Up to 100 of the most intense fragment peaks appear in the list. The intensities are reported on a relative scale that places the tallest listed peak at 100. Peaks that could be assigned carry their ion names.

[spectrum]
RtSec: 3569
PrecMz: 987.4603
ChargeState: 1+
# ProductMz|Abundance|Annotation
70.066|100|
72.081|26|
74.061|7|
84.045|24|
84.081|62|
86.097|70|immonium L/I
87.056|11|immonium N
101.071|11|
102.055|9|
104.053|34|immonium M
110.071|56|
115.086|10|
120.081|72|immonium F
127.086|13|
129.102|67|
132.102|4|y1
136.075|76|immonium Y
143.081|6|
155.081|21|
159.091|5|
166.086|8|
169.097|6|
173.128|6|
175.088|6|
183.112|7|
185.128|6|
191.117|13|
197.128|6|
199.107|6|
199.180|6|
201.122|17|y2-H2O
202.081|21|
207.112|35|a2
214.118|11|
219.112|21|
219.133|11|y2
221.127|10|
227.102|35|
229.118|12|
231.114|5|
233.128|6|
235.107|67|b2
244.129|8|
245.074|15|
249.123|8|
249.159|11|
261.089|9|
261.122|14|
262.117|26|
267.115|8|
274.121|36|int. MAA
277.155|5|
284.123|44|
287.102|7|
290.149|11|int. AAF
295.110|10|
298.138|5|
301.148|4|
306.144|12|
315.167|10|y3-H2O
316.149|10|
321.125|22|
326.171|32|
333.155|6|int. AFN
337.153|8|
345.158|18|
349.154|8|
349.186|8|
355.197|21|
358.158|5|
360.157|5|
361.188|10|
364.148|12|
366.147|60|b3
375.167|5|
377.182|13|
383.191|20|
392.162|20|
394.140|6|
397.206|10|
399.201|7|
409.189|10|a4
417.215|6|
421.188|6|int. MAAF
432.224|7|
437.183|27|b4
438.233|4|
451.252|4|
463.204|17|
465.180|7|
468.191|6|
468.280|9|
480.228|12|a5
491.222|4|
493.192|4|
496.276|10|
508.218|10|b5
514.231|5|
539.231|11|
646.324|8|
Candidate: AYMAAFNSI - 98%
Modified residues: none | Error: -0.1 ppm | Intensity explained: 34% | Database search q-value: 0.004 | Species: Homo sapiens | Neutral mass: 986.453 Da

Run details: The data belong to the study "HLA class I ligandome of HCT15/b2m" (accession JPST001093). Sample origin: Homo sapiens. Keep in mind that nobody digested this sample with a protease before measuring it. MS/MS acquired on Q Exactive.